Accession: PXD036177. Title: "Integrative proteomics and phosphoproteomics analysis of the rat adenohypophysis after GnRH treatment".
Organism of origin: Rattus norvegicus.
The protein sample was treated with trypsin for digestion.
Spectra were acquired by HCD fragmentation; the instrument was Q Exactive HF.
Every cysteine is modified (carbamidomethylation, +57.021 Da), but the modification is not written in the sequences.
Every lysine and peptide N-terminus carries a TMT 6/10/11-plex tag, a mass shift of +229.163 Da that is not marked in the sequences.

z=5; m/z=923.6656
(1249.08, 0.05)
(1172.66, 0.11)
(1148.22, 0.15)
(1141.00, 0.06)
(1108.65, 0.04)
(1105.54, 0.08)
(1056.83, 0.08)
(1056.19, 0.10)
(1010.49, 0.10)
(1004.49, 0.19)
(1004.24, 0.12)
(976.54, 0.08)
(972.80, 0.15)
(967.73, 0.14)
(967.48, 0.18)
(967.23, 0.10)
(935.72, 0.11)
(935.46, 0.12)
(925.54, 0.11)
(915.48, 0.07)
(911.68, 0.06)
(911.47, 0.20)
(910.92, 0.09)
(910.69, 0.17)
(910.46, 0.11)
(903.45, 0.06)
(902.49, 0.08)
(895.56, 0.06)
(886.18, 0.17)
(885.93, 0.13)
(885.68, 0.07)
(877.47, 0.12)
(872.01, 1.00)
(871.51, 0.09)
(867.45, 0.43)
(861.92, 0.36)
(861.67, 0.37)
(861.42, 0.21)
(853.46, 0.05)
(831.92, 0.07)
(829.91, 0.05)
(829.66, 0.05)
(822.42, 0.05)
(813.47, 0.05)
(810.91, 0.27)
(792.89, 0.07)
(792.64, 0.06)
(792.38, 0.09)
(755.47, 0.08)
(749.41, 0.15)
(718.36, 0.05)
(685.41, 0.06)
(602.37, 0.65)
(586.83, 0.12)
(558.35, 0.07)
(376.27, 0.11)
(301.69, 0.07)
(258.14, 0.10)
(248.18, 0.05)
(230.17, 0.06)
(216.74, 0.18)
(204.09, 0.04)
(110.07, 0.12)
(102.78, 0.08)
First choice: ANTSDLEKDDDAYKTEDSDDIHFEPVVQM[Oxidation]PEK, fairly confident
Modifications: oxidation on M29
Formula: C188[13C]16H317N43[15N]4O71S
Monoisotopic mass: 4613.2778 Da
Mass error: +3.0 ppm
Matched intensity: 27%
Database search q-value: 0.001
Species: Rattus norvegicus
Measured neutral mass: 4613.292 Da
Marked peaks: 376.27: y1+ | 602.37: y3+ | 301.69: y3++ | 749.41: y4+ | 877.47: y5+ | 976.54: y6+ | 1172.66: y8+ | 586.83: y8++ | 718.36: b5+ | 831.92: b11++ | 972.80: b20+++ | 1010.49: b21+++ | 1056.19: b22+++ | 1148.22: b24+++ | 685.41: y4-CH4SO+ | 813.47: y5-CH4SO+ | 1108.65: y8-CH4SO+ | 110.07: H immonium | 230.17: whole tag